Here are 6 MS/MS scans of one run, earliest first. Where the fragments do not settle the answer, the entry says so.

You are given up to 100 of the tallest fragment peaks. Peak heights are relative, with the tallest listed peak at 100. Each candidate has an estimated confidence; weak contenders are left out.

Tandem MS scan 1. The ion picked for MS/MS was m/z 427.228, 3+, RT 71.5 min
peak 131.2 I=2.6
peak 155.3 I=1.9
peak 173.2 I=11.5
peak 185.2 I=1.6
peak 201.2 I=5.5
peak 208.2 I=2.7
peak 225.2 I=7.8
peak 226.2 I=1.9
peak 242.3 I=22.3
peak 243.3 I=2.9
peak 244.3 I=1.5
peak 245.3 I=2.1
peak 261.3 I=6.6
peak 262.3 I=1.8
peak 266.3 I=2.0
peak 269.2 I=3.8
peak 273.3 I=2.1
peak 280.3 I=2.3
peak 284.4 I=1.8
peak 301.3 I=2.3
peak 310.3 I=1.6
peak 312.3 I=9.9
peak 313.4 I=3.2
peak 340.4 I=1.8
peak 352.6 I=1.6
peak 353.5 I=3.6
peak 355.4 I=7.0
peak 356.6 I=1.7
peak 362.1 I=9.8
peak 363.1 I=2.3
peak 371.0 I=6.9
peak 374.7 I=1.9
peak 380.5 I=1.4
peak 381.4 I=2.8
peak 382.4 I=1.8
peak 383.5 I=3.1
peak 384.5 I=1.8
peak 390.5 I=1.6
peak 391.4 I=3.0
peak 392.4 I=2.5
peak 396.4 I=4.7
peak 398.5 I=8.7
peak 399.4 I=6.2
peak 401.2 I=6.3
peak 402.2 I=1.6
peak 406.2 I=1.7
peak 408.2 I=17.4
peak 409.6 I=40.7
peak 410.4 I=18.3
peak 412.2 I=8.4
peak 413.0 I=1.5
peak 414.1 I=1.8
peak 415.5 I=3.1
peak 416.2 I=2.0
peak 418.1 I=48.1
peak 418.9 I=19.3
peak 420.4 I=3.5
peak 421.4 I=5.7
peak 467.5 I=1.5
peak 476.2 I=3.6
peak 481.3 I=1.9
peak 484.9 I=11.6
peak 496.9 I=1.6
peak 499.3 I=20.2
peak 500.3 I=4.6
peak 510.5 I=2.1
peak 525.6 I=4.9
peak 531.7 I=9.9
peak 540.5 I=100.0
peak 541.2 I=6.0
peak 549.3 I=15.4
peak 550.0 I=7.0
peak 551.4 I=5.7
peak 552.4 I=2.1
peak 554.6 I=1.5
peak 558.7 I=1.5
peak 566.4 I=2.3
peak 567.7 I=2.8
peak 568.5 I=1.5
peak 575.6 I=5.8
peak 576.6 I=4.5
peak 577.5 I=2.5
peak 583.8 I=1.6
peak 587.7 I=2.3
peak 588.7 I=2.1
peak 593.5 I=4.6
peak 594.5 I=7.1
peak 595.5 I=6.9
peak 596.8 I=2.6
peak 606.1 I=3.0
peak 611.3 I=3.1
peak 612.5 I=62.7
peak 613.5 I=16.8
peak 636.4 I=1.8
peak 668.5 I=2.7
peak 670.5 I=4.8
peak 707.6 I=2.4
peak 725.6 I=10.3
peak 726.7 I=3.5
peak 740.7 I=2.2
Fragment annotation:
- a(2), 173.2
- b(2), 201.2
- y(2), 261.3
- y(6)++, 362.1
- y(10)+++ or y(3), 398.5
- y(7)++, 418.1
- y(9)++, 540.5
- y(5), 594.5
Call: SLEDLQLT(-h2o)HNK
Probability correct: 0.35
Lower-ranked matches: S(-h2o)LEDLQLTHNK 0.15; SLE(-h2o)DLQLTHNK 0.05
Same sequence; the site is what is uncertain.

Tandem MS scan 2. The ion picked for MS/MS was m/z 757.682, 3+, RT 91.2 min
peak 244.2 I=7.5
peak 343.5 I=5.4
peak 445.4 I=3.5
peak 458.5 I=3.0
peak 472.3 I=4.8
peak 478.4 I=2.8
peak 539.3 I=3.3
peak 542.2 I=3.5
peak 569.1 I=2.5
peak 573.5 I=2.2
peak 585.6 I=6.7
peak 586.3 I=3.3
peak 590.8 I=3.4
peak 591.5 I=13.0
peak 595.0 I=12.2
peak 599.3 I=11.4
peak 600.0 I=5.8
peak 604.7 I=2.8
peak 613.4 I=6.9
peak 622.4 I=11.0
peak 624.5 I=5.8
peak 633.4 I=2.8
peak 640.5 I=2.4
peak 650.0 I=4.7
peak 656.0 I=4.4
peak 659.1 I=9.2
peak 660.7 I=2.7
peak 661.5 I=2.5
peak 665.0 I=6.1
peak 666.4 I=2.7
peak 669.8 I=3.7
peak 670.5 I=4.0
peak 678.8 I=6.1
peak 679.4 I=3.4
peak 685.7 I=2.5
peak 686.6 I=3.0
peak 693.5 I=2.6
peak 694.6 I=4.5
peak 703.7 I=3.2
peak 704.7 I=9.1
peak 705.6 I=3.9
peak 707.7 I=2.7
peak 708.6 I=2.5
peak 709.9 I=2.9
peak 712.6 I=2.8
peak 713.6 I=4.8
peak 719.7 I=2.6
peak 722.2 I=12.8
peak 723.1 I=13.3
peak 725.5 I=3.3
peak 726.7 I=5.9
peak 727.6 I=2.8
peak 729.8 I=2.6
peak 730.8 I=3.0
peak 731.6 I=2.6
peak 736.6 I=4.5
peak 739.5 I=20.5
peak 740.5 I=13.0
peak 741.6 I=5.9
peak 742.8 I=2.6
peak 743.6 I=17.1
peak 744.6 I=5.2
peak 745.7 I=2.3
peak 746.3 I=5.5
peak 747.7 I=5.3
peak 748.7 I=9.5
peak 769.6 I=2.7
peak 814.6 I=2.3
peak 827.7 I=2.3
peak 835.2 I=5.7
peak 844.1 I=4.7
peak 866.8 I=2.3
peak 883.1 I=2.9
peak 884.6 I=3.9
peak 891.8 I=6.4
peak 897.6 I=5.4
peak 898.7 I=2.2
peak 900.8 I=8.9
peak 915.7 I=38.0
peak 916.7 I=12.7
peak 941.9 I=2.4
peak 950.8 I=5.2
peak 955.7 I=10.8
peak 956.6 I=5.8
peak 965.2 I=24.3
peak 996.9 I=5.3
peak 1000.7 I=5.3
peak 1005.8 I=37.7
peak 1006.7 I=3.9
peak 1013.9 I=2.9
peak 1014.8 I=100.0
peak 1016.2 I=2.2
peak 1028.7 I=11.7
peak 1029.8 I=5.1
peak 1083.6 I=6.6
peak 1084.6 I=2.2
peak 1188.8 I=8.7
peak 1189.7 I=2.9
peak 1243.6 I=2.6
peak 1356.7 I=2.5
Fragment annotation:
- y(3), 343.5
- y(4), 472.3
- b(4), 539.3
- y(5), 585.6
- y(10)++, 595.0
- b(10)++ or b(5)-H2O, 622.4
- b(5), 640.5
- y(11)++, 659.1
- y(6), 686.6
- y(12)++, 694.6
- y(7), 743.6
- y(7) isotope, 744.6
- b(7), 884.6
- y(8)-H2O, 897.6
- b(15)++, 900.8
- y(8), 915.7
- y(8) isotope, 916.7
- b(8), 955.7
- b(8) isotope, 956.6
- b(16)++, 965.2
- b(17)-H2O++, 1005.8
- b(17)++, 1014.8
- y(9), 1028.7
- y(9) isotope, 1029.8
- b(9), 1083.6
- b(9) isotope, 1084.6
- y(10), 1188.8
- y(10) isotope, 1189.7
- b(10), 1243.6
- b(11), 1356.7
Call: KC(cam)SYTEDAQC(cam)ID(cam)GTIEVPK
Probability correct: 0.75
Lower-ranked matches: none close

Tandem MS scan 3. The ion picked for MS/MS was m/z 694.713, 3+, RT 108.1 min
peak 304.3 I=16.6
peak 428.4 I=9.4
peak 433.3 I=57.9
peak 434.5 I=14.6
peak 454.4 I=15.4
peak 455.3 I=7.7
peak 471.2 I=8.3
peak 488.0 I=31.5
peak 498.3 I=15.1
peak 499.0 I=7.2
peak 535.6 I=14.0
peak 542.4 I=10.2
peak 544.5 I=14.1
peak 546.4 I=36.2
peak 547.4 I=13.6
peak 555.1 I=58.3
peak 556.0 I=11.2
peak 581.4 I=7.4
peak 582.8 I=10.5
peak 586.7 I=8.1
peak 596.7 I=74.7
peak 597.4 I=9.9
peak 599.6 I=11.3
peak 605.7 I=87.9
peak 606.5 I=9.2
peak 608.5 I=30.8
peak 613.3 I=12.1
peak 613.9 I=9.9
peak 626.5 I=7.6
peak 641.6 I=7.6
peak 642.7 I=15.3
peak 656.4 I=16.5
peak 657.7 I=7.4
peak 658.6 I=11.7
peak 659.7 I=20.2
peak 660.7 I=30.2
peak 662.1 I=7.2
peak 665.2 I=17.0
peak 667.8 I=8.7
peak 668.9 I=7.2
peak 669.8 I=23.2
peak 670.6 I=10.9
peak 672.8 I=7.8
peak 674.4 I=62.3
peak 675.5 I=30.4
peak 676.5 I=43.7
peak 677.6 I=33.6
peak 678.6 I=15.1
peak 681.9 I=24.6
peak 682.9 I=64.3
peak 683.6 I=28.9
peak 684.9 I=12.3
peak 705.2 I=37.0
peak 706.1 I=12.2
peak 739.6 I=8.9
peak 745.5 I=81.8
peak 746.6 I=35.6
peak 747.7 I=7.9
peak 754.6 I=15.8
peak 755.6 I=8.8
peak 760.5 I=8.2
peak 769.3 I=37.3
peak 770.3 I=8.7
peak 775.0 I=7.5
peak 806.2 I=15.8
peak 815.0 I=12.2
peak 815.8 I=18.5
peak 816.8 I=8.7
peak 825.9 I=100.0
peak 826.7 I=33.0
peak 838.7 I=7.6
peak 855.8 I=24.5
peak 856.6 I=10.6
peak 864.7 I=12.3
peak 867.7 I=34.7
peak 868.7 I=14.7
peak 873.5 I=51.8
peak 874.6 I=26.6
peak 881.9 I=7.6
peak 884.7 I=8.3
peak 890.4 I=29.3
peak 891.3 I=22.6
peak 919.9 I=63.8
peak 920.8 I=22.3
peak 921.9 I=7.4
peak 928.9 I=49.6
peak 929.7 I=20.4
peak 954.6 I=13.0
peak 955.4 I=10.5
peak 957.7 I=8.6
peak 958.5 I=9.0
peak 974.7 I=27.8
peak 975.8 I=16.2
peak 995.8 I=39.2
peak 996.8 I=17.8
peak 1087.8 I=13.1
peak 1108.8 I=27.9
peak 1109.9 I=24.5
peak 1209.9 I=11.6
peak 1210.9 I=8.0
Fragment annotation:
- y(2), 304.3
- y(3), 433.3
- y(3) isotope, 434.5
- b(5), 454.4
- y(8)++, 488.0
- b(9)++, 498.3
- y(9)++, 544.5
- y(4), 546.4
- y(4) isotope, 547.4
- b(10)++, 555.1
- b(11)-H2O++, 596.7
- b(11)++, 605.7
- y(10)++, 608.5
- b(6), 626.5
- b(12)-H2O++, 660.7
- y(11)++, 665.2
- b(12)++, 669.8
- y(5), 674.4
- y(5) isotope, 675.5
- b(13)++, 705.2
- y(6), 745.5
- y(6) isotope, 746.6
- b(7), 754.6
- b(7) isotope, 755.6
- b(14)++, 769.3
- y(13)++, 815.0
- b(15)++, 825.9
- y(14)++, 864.7
- b(8), 867.7
- b(8) isotope, 868.7
- y(7), 873.5
- y(7) isotope, 874.6
- b(16)++, 890.4
- y(16)++, 928.9
- b(17)++, 954.6
- y(8), 974.7
- y(8) isotope, 975.8
- b(9), 995.8
- b(9) isotope, 996.8
- b(10), 1108.8
- b(10) isotope, 1109.9
Call: IIGAVD(cam)QIQLTQAQLEER
Probability correct: 0.90
Lower-ranked matches: none close

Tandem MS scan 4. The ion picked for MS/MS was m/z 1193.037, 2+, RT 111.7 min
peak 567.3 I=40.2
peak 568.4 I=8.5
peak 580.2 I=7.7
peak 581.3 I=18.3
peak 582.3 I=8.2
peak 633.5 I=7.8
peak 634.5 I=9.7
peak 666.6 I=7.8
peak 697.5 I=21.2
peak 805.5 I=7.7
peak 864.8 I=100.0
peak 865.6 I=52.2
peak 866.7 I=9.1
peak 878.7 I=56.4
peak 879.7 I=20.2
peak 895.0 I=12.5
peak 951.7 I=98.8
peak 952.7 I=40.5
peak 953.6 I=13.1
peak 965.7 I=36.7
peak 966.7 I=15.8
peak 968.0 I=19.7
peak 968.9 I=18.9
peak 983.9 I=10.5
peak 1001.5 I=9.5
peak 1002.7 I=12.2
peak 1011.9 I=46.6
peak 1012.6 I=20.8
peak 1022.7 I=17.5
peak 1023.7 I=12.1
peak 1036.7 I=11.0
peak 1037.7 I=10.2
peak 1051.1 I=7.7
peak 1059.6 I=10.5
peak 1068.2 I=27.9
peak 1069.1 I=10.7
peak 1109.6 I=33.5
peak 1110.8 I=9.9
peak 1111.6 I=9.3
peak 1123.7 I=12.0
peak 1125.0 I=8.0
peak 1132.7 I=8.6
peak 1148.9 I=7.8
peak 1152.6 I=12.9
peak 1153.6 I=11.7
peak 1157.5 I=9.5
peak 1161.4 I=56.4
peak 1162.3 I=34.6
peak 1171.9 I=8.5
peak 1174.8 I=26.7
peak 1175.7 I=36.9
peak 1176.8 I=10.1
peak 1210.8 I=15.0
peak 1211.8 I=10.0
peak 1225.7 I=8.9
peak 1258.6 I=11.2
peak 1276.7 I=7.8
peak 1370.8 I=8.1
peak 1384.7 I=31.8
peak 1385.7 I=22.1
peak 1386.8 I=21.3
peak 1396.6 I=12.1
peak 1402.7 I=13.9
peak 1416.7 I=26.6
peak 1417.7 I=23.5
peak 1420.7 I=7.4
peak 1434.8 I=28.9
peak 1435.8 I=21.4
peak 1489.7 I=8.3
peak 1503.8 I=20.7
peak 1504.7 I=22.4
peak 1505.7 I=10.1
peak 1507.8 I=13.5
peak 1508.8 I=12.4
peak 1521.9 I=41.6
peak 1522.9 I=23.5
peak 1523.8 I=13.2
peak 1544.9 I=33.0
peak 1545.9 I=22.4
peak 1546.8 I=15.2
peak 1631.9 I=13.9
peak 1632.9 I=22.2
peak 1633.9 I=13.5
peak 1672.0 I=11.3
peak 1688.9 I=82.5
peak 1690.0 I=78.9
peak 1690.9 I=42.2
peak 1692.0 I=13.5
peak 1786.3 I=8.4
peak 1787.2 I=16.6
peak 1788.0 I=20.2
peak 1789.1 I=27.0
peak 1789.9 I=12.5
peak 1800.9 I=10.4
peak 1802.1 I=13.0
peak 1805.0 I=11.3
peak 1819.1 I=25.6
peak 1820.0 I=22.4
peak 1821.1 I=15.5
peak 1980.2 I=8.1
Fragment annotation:
- y(4), 567.3
- y(4) isotope, 568.4
- b(5)-H2O, 580.2
- y(5), 666.6
- b(6), 697.5
- y(7), 864.8
- y(7) isotope, 865.6
- y(8), 951.7
- y(8) isotope, 952.7
- b(9), 1001.5
- y(18)++, 1011.9
- y(9), 1022.7
- y(9) isotope, 1023.7
- y(19)++, 1068.2
- y(10), 1109.6
- y(10) isotope, 1110.8
- b(10), 1175.7
- b(10) isotope, 1176.8
- y(11), 1210.8
- y(11) isotope, 1211.8
- b(11)-H2O, 1258.6
- b(11), 1276.7
- y(12), 1384.7
- y(12) isotope, 1385.7
- b(13)-H2O, 1416.7
- b(13)-H2O isotope, 1417.7
- b(13), 1434.8
- b(13) isotope, 1435.8
- b(14)-H2O, 1503.8
- b(14), 1521.9
- b(14) isotope, 1522.9
- y(13), 1544.9
- y(13) isotope, 1545.9
- y(14), 1631.9
- y(15), 1688.9
- y(15) isotope, 1690.0
- y(16), 1788.0
- y(16) isotope, 1789.1
- b(17)-H2O, 1800.9
- b(17), 1819.1
- b(17) isotope, 1820.0
Call: SYLSM(ox)VGSC(cam)C(pam)TSASPTVC(cam)FLK
Probability correct: 0.90
Lower-ranked matches: none close

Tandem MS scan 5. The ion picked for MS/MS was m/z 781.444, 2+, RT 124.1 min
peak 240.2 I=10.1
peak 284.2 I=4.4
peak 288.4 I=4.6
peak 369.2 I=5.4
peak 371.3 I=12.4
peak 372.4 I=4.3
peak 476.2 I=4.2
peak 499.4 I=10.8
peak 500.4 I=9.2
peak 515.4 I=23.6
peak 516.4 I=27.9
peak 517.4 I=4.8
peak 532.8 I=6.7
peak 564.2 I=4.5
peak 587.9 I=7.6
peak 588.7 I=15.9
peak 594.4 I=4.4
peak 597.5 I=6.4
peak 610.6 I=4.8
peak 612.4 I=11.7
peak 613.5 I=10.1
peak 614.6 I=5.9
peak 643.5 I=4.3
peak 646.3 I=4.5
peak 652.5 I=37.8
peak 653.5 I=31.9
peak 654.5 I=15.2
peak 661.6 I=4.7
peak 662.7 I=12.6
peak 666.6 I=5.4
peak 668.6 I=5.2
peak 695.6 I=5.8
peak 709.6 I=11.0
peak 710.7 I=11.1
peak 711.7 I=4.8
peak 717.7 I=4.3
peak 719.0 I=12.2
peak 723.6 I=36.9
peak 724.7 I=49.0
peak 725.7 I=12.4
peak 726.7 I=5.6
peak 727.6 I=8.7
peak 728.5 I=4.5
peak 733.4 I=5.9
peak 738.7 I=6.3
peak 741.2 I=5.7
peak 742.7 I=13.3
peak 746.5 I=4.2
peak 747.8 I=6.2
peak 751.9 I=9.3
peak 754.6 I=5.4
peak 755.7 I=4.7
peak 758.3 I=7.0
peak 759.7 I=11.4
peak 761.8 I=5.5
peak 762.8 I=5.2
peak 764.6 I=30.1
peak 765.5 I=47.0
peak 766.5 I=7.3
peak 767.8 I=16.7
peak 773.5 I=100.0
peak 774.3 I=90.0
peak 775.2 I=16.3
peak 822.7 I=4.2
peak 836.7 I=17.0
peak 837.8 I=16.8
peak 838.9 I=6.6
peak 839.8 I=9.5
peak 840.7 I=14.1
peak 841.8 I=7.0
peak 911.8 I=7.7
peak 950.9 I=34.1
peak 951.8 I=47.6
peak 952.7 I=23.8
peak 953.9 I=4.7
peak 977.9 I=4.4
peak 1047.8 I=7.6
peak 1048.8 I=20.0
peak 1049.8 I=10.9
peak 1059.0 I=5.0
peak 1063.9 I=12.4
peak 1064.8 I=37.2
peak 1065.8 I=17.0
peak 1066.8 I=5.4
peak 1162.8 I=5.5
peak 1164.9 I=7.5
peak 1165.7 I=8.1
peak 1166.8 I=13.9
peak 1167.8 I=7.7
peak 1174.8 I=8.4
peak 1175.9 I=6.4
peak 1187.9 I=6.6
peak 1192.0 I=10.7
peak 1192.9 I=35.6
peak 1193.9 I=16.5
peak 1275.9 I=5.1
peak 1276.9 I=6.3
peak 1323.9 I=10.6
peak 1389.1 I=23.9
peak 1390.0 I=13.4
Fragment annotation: nothing assigned
Call: unknown

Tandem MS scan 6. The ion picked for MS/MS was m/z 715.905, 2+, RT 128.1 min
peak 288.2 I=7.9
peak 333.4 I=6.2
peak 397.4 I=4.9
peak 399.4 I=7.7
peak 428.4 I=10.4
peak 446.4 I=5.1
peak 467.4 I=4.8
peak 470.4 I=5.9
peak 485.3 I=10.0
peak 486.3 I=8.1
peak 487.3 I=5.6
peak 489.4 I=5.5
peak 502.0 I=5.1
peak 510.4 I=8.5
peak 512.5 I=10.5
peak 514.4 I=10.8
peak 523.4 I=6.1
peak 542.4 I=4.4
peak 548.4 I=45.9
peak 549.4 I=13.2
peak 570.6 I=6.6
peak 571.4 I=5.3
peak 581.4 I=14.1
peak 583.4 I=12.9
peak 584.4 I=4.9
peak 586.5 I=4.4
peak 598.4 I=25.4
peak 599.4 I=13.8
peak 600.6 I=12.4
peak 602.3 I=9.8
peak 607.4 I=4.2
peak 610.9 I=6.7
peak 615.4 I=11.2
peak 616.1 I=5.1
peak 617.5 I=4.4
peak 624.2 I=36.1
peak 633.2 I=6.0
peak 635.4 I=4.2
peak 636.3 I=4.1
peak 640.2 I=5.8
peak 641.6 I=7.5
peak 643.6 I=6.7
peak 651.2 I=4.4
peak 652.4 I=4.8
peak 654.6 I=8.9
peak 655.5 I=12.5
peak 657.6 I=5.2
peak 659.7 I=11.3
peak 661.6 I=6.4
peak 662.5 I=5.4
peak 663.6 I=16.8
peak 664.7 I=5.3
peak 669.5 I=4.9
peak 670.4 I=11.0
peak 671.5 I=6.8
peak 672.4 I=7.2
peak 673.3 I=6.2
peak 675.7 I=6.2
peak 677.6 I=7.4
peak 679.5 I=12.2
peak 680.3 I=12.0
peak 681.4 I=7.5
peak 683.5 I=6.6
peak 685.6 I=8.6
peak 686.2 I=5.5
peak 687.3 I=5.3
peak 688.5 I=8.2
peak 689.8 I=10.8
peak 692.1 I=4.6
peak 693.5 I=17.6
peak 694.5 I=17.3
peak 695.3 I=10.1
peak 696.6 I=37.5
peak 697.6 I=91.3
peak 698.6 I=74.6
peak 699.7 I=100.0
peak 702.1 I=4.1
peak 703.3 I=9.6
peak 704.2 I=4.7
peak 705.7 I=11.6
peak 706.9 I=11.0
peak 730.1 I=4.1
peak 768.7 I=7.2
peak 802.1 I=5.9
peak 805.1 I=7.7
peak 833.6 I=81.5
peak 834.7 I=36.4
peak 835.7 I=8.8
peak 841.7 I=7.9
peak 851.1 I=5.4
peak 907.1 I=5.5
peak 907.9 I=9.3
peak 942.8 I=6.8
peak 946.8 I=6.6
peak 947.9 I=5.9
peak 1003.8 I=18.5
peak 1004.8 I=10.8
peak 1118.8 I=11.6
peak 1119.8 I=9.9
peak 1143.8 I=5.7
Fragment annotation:
- y(2), 288.2
- b(4), 428.4
- b(5)-H2O, 467.4
- b(5), 485.3
- y(4), 548.4
- y(4) isotope, 549.4
- b(6)-NH3, 581.4
- b(6), 598.4
- y(11)++, 624.2
- y(12)++, 659.7
- y(5), 663.6
- y(5) isotope, 664.7
- b(7)-H2O, 693.5
- y(7), 833.6
- y(7) isotope, 834.7
- y(8), 946.8
- y(9), 1003.8
- y(9) isotope, 1004.8
- y(10), 1118.8
- y(10) isotope, 1119.8
- b(11), 1143.8
Call: IAQN(deam)GILGDFIIR
Probability correct: 0.95
Lower-ranked matches: none close

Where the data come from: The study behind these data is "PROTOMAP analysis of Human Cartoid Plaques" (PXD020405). organism=Homo sapiens. Recorded for this sample: material: carotid atherosclerotic plaque tissue; clinical group: carotid atherosclerosis; method: SDS-PAGE in-gel tryptic digest, label-free LC-MS/MS; fraction: gel band 10. Proteolytic enzyme: trypsin. The peptide ions were fragmented by CID. Fragment m/z values are accurate only to about 0.5.